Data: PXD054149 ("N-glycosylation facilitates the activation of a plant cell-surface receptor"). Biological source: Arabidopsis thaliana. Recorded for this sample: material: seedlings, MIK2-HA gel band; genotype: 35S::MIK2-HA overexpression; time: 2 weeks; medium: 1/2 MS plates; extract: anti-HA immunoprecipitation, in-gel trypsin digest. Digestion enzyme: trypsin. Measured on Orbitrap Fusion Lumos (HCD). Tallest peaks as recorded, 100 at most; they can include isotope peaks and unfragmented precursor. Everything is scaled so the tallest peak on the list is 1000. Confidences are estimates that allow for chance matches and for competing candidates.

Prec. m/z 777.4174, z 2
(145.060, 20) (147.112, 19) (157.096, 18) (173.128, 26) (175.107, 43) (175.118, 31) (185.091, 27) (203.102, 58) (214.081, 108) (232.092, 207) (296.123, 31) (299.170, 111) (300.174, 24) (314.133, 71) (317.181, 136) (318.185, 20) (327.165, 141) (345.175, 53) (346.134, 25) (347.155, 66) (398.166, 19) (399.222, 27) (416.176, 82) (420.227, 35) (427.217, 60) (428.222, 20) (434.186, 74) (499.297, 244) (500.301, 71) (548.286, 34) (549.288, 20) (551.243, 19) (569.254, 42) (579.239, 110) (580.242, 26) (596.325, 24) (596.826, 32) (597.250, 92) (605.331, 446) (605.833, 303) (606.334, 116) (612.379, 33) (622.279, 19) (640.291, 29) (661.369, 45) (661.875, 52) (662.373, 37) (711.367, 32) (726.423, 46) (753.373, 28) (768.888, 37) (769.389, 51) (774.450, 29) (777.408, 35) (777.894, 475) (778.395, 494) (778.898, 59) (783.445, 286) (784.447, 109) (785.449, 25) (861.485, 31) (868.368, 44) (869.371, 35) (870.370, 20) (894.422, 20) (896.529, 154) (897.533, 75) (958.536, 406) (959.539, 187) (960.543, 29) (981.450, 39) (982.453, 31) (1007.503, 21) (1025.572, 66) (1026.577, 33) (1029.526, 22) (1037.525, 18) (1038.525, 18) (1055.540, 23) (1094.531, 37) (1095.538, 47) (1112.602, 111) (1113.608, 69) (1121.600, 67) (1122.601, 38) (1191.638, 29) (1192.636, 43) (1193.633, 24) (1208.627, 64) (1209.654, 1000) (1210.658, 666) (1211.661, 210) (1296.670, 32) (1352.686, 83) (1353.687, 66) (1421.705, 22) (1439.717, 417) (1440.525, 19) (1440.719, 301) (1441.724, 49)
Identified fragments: y1 +R = 175.12; y4 +PNL = 499.30; y5 +L = 612.38; y6 +N = 726.42; y7 +G = 783.45; y8 +I = 896.53; y9 +E = 1025.57; y10 +S = 1112.60; y11 +P = 1209.65; y11^2+ = 605.33; y12^2+ +I = 661.88; b2 +SG = 145.06; b3 +S = 232.09; b4 +I = 345.18; b11 = 1055.54; y10-NH3^2+ = 548.29; y11-H2O = 1191.64; y11-NH3 = 1192.64; y11-H2O^2+ = 596.33; b3-H2O = 214.08; b4-H2O = 327.17; b7-H2O = 640.29; b8-H2O = 753.37; b11-H2O = 1037.53; a4 = 317.18; int(PS-CO) = 157.10; int(PS) = 185.09; int(PSE-H2O) = 296.12; int(PSE) = 314.13; int(IPSE) = 427.22; a4 iso1 = 318.19; int(IPSE) iso1 = 428.22; y4 iso1 = 500.30; y11-H2O^2+ iso1 = 596.83; y11^2+ iso1 = 605.83; y11^2+ iso2 = 606.33; y12^2+ iso1 = 662.37; y7 iso1 = 784.45; y7 iso2 = 785.45; y8 iso1 = 897.53; y9 iso1 = 1026.58; b11-H2O iso1 = 1038.53; y10 iso1 = 1113.61; y11-NH3 iso1 = 1193.63; y11 iso1 = 1210.66; y11 iso2 = 1211.66
Top candidate: SGSIPSEIGNLPNLR 0.99
Theoretical neutral mass: 1552.8209 Da | Share of listed intensity explained: 56% | Bonds covered: 11 of 14 | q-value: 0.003 | Observed mass: 1552.820 Da